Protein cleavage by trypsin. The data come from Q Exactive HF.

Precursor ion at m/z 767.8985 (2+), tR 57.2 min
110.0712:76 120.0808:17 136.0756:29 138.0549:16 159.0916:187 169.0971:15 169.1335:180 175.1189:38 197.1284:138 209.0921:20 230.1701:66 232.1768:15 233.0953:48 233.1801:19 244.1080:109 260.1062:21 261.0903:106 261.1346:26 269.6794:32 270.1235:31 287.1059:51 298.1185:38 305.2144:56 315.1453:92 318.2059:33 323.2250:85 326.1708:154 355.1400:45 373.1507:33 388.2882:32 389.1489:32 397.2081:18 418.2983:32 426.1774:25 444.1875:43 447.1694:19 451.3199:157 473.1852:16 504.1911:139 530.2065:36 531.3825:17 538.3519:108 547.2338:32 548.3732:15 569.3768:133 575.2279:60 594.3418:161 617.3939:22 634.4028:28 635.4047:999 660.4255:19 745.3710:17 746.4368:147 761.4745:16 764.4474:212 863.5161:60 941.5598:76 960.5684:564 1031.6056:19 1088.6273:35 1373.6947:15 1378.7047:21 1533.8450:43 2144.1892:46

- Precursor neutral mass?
  With 1.00728 as the proton mass, (m/z − 1.00728) × 2 = 1533.782 Da.

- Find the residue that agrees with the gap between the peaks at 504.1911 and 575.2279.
  The gap comes to 71.0368. The residue that fits is alanine (A), residue mass 71.0371.

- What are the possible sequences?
  MEWGAPVEPSK(tmtpro) (99%)

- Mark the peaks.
  - immonium W, 159.0916
- AP internal, 169.0971
- PV-CO internal, 169.1335
- PV internal, 197.1284
- a2+, 233.0953
- WG internal, 244.1080
- b2+, 261.0903
- tag ion, 305.2144
- WGA internal, 315.1453
- PVE internal, 326.1708
- EWG-H2O internal, 355.1400
- EWG internal, 373.1507
- APVE internal, 397.2081
- EWGA internal, 444.1875
- b3+, 447.1694
- y1+, 451.3199
- b4+, 504.1911
- y2+, 538.3519
- a5+, 547.2338
- b5+, 575.2279
- y3-H2O+, 617.3939
- y3+, 635.4047
- y4-H2O+, 746.4368
- y4+, 764.4474
- y5+, 863.5161
- y6+, 960.5684
- y7+, 1031.6056
- y8+, 1088.6273

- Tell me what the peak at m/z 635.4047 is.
  m/z 635.4047: y3+, the last 3 residues (PSK), charge 1+.

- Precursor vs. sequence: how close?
  m/z calculated: 767.8984. Resulting error: +0.2 ppm.